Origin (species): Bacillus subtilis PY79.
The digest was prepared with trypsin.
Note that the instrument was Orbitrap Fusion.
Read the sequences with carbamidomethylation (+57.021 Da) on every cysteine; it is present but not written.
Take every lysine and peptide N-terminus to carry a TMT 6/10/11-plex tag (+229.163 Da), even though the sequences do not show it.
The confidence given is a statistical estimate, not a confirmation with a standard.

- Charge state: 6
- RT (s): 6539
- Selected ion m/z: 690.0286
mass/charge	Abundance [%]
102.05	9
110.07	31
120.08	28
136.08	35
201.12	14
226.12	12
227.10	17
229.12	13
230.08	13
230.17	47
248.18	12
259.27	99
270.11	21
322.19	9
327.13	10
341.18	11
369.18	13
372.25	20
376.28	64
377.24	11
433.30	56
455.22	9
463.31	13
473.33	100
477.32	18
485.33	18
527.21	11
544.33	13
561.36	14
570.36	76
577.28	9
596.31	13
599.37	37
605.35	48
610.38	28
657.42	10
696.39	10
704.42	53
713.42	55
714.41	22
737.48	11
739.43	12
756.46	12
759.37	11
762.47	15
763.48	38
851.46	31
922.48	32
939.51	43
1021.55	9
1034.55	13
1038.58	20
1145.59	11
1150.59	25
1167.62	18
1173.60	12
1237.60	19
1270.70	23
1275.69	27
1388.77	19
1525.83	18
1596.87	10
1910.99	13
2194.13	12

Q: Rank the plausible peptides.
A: AALNNPEVEVVAVNDLTDANM(ox)LAHLLQYDSVHGK
Probability: 0.99
Could also be: none found

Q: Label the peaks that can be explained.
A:
imm E: 102.05
imm H: 110.07
imm Y: 136.08
internal-EV-28: 201.12
internal-PE: 227.10
internal-EV: 229.12
internal-ND: 230.08
intact tag: 230.17
internal-LAH: 322.19
b2: 372.25
y1: 376.28
y2: 433.30
internal-PEVE: 455.22
b3: 485.33
y3: 570.36
b4: 599.37
b5-17: 696.39
b5: 713.42
y5-17: 739.43
y5: 756.46
b7-17: 922.48
b7: 939.51
y16^2: 1021.55
y7: 1034.55
b8: 1038.58
y8-17: 1145.59
b9-17: 1150.59
b9: 1167.62
y9: 1275.69
y10: 1388.77
y11: 1525.83
y12: 1596.87